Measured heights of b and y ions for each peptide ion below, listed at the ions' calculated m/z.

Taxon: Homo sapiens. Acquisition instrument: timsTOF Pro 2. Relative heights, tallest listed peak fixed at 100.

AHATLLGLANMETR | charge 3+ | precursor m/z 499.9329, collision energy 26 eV
	276.167: 11 y2
	280.140: 20 b3
	381.188: 21 b4
	389.235: 85 b8^2+
	405.209: 32 y3
	424.753: 55 b9^2+
	494.272: 31 b5
	536.250: 31 y4
	607.356: 72 b6
	650.293: 57 y5
	664.378: 100 b7
	721.330: 75 y6
	777.462: 58 b8
	834.414: 43 y7
	848.499: 18 b9
	891.435: 8 y8
	1004.519: 35 y9
	1222.625: 46 b12

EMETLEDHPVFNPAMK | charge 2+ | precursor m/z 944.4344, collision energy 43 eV
	261.090: 12 b2
	278.153: 11 y2
	349.190: 34 y3
	390.133: 23 b3
	446.243: 100 y4
	491.181: 49 b4
	560.286: 12 y5
	604.265: 51 b5
	707.354: 11 y6
	733.307: 49 b6
	806.423: 41 y7
	848.334: 40 b7
	903.476: 56 y8
	985.393: 91 b8
	1040.535: 51 y9
	1155.562: 45 y10
	1181.514: 41 b10
	1284.604: 21 y11
	1328.583: 66 b11
	1397.688: 28 y12
	1442.626: 14 b12
	1498.736: 24 y13
	1610.716: 34 b14

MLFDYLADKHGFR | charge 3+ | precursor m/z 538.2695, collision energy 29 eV
	379.209: 44 y3
	392.200: 42 b3
	415.717: 96 y7^2+
	472.259: 56 y8^2+
	516.268: 62 y4
	553.791: 73 y9^2+
	611.304: 100 y10^2+
	684.838: 58 y11^2+
	759.390: 82 y6
	830.427: 22 y7
	943.511: 38 y8
	1106.574: 42 y9

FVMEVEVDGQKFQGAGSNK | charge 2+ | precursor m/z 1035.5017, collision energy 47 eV
	247.144: 53 b2
	261.156: 55 y2
	378.185: 15 b3
	405.209: 58 y4
	476.246: 83 y5
	507.227: 51 b4
	533.268: 37 y6
	606.296: 100 b5
	661.326: 86 y7
	735.338: 36 b6
	808.395: 40 y8
	834.407: 12 b7
	936.490: 71 y9
	1121.570: 12 y11
	1134.514: 47 b10
	1236.597: 26 y12
	1262.609: 11 b11
	1335.665: 11 y13
	1537.736: 11 b13
	1563.776: 24 y15
	1594.757: 46 b14
	1692.819: 27 y16

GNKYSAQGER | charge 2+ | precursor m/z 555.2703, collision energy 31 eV
	361.183: 72 y3
	463.230: 33 b4
	489.242: 85 y4
	550.262: 45 b5
	560.279: 31 y5
	647.311: 100 y6
	810.374: 84 y7
	938.469: 51 y8